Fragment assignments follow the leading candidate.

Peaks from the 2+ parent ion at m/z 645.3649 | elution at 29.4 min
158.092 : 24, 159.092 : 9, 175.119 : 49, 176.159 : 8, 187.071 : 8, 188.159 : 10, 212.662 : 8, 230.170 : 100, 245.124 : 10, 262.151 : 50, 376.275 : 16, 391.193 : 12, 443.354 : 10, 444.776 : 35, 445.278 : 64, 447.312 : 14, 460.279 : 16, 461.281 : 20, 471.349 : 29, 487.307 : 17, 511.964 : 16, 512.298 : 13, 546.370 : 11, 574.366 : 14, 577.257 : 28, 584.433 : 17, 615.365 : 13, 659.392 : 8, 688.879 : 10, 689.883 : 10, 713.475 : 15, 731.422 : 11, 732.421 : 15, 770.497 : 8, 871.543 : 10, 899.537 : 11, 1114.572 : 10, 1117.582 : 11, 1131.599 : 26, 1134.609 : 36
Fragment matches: 230.170: cleaved tag | 262.151: y2 | 175.119: y1 | 471.349: b2 | 577.257: y5 | 158.092: y1-NH3 | 584.433: b3 | 713.475: b4 | 391.193: y3 | 899.537: b6 | 443.354: a2 | 245.124: y2-NH3 | 871.543: a6 | 770.497: b5
Peptide: (+229.16)-KLLEGEESR
Assignment confidence: likely
Other contenders: K(+229.16)LLEGEESR (unlikely)
The fragments leave the site open.
Observed mass: 1288.715 Da

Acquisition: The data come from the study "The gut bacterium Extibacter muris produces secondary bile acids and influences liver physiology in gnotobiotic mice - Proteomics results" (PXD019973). Material from Mus musculus was analysed. For digestion, trypsin was used. The data come from Q Exactive HF.